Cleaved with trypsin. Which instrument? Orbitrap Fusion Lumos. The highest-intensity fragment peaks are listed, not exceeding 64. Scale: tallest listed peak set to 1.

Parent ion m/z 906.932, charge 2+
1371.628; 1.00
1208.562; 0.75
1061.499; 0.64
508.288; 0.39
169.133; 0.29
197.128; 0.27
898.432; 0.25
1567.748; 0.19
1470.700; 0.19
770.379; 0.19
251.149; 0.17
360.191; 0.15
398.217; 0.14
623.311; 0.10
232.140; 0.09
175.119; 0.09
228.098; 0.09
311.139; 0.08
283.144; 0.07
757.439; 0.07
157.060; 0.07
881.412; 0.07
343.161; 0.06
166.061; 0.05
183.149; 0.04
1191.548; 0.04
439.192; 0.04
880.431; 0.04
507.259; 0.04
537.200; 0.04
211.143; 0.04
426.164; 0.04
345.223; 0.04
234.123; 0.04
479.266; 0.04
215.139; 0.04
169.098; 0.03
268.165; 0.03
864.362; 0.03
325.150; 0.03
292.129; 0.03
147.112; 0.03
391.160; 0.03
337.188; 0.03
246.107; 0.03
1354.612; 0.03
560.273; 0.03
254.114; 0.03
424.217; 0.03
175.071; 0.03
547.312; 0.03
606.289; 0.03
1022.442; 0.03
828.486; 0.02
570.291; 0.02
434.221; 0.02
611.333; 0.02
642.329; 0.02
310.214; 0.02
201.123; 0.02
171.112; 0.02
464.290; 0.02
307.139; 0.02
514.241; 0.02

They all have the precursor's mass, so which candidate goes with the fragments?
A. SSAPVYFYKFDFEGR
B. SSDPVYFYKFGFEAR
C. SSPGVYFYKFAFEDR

Option A: SSAPVYFYKFDFEGR. Count the b and y ions that match: 11 for A, 2 for B and 2 for C.

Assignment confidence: confident
Peaks accounted for: 1371.628 = y10, 1208.562 = y9, 1061.499 = y8, 169.133 = int(PV-CO), 197.128 = int(PV), 898.432 = y7, 1567.748 = y12, 1470.700 = y11, 360.191 = int(PVY), 232.140 = y2, 175.119 = y1, 228.098 = b3-H2O, 311.139 = int(YF), 283.144 = int(YF-CO), 157.060 = b2-H2O, 881.412 = y7-NH3, 343.161 = b4, 1191.548 = y9-NH3, 880.431 = y7-H2O, 507.259 = int(PVYF), 169.098 = int(AP), 268.165 = int(APV), 325.150 = b4-H2O, 246.107 = b3, 1354.612 = y10-NH3, 424.217 = b5-H2O, 175.071 = b2